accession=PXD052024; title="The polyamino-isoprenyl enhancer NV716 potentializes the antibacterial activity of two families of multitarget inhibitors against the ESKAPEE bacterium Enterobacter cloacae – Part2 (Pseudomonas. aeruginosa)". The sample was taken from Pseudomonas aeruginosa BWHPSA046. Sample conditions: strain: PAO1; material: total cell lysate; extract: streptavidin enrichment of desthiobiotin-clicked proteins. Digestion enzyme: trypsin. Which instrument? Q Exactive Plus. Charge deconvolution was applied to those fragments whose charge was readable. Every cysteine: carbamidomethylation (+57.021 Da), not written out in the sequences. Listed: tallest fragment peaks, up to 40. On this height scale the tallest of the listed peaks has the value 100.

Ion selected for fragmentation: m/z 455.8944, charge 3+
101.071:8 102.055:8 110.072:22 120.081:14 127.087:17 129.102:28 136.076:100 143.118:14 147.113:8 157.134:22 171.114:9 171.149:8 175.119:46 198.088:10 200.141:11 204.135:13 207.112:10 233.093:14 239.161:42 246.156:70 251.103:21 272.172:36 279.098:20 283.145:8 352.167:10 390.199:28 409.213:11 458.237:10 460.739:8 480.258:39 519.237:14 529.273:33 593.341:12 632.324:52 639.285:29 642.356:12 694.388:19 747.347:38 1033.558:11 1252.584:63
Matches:
1. LGGCAGAHLAPDAR (secure, 99%)
Modifications: only the fixed ones
Calculated mass: 1364.6619 Da
Precursor error: -0.4 ppm
Intensity explained: 31%
Backbone bonds with an ion: 7 of 13
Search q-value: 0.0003
Precursor neutral mass: 1364.661 Da
Order not shown by the fragments: G3-H8, P11-D12
Marked peaks:
101.071 8 ?
102.055 8 ?
110.072 22 imm H
120.081 14 ?
127.087 17 ?
129.102 28 ?
136.076 100 ?
143.118 14 a2
147.113 8 ?
157.134 22 ?
171.114 9 b2
171.149 8 ?
175.119 46 y1
198.088 10 ?
200.141 11 a3
204.135 13 ?
207.112 10 ?
233.093 14 ?
239.161 42 ?
246.156 70 y2
251.103 21 ?
272.172 36 ?
279.098 20 ?
283.145 8 ?
352.167 10 ?
390.199 28 ?
409.213 11 ?
458.237 10 y4
460.739 8 ?
480.258 39 ?
519.237 14 ?
529.273 33 y5
593.341 12 ?
632.324 52 ?
639.285 29 ?
642.356 12 y6
694.388 19 ?
747.347 38 ?
1033.558 11 ?
1252.584 63 y13